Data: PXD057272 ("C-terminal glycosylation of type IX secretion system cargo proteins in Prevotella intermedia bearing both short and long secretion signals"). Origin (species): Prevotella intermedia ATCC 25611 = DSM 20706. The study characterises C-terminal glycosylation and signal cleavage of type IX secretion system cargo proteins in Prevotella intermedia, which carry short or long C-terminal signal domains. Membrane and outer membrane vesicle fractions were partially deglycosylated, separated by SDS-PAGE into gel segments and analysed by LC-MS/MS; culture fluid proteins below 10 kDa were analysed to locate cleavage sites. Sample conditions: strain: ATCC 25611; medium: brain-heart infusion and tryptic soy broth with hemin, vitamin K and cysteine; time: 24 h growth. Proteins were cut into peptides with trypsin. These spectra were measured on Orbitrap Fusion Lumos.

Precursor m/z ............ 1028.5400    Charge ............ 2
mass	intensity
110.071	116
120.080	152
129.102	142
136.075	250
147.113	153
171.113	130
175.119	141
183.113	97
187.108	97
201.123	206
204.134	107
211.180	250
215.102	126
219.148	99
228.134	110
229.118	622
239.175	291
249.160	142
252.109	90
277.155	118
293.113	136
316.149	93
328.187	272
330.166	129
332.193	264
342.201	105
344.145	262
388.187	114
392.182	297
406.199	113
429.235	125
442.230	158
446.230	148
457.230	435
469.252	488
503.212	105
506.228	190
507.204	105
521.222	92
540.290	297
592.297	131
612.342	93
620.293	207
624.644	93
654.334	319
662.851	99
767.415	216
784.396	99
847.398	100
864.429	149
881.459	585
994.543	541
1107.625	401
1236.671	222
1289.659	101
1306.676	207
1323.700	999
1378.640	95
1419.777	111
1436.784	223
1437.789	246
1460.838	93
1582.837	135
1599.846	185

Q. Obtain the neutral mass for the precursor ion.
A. 2055.065 Da; that is (m/z − 1.00728) times 2.

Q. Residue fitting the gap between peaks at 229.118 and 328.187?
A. The gap amounts to 99.069; the matching residue is valine (V) at residue mass 99.068.

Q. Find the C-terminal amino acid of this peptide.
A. Lysine (K).

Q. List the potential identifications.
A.
* LDVEYLSELLNLNAHNAK | 0.99

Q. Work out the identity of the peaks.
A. 147.113 -> y1, 332.193 -> y3, 469.252 -> y4, 540.290 -> y5, 654.334 -> y6, 767.415 -> y7, 881.459 -> y8, 994.543 -> y9, 1107.625 -> y10, 1236.671 -> y11, 1323.700 -> y12, 1436.784 -> y13, 1599.846 -> y14, 229.118 -> b2, 328.187 -> b3, 457.230 -> b4, 620.293 -> b5, 1289.659 -> b11, 129.102 -> y1-H2O, 864.429 -> y8-NH3, 1306.676 -> y12-NH3, 1582.837 -> y14-NH3, 201.123 -> a2, 429.235 -> a4, 592.297 -> a5, 187.108 -> int DV-CO, 215.102 -> int DV, 228.134 -> int LN, 249.160 -> int YL-CO, 252.109 -> int HN, 277.155 -> int YL, 293.113 -> int EY, 330.166 -> int LSE, 344.145 -> int DVE, 388.187 -> int EYL-H2O, 392.182 -> int VEY, 406.199 -> int EYL, 110.071 -> H immonium, 136.075 -> Y immonium, 1437.789 -> y13 isotope